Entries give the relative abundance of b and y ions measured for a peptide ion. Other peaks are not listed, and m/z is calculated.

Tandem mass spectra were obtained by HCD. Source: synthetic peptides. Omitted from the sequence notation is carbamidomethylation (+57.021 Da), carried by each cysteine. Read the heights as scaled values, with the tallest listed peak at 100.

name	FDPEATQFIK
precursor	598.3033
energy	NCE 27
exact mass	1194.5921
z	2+
147.113 2 (y1)
263.103 7 (b2)
467.256 100 (y8^2)
524.769 2 (y9^2)
636.372 3 (y5)
707.409 11 (y6)
836.451 7 (y7)
933.504 21 (y8)
1048.531 2 (y9)

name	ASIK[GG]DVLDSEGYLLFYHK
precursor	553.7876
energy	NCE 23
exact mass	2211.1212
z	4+
147.113 2 (y1)
159.076 7 (b2)
257.653 2 (b4^2)
284.172 2 (y2)
315.166 2 (b5^2)
364.701 8 (b6^2)
410.739 1 (y6^2)
421.243 5 (b7^2)
447.235 3 (y3)
457.891 3 (y11^3)
478.756 4 (b8^2)
495.586 8 (y12^3)
514.298 3 (b4)
520.782 6 (y8^2)
522.272 1 (b9^2)
528.608 2 (y13^3)
585.303 5 (y9^2)
594.303 6 (y4)
628.819 19 (y10^2)
629.325 25 (b5)
647.663 17 (y15^3)
685.358 26 (y16^3)
686.333 100 (y11^2)
707.388 5 (y5)
714.369 11 (y17^3)
728.394 32 (b6)
742.875 46 (y12^2)
792.409 2 (y13^2)
820.472 4 (y6)
841.478 2 (b7)
849.922 5 (y14^2)
1040.556 3 (y8)

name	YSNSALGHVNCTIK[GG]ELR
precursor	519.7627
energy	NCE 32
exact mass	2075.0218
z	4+
175.119 18 (y1)
251.103 22 (b2)
288.203 32 (y2)
330.195 11 (y4^2)
386.737 5 (y5^2)
417.246 31 (y3)
452.178 3 (b4)
461.910 3 (y10^3)
517.277 3 (y7^2)
522.249 7 (b10^2)
523.215 3 (b5)
542.291 6 (y13^3)
571.302 8 (y14^3)
574.298 3 (y8^2)
623.832 4 (y9^2)
659.383 100 (y4)
692.362 22 (y10^2)
720.872 32 (y11^2)
772.468 31 (y5)
777.414 29 (y12^2)
812.933 21 (y13^2)
856.449 38 (y14^2)
873.515 12 (y6)
1033.546 10 (y7)
1147.589 20 (y8)
1246.657 10 (y9)

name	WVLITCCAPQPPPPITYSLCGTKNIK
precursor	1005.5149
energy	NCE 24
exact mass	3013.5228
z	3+
286.155 14 (b2)
399.239 17 (b3)
512.323 5 (b4)
613.371 3 (b5)
642.834 2 (y11^2)
747.903 1 (y13^2)
773.401 2 (b6)
796.429 9 (y14^2)
820.435 3 (y7)
844.956 9 (y15^2)
893.482 100 (y16^2)
933.432 3 (b7)
1004.469 12 (b8)
1006.038 52 (y18^2)
1020.551 1 (y9)
1041.556 12 (y19^2)
1121.572 8 (y20^2)
1183.614 1 (y10)
1201.587 11 (y21^2)
1229.581 14 (b10)
1252.111 21 (y22^2)
1284.662 2 (y11)
1308.653 5 (y23^2)
1365.195 5 (y24^2)
1494.798 2 (y13)
1591.851 3 (y14)
1688.904 4 (y15)
1785.957 4 (y16)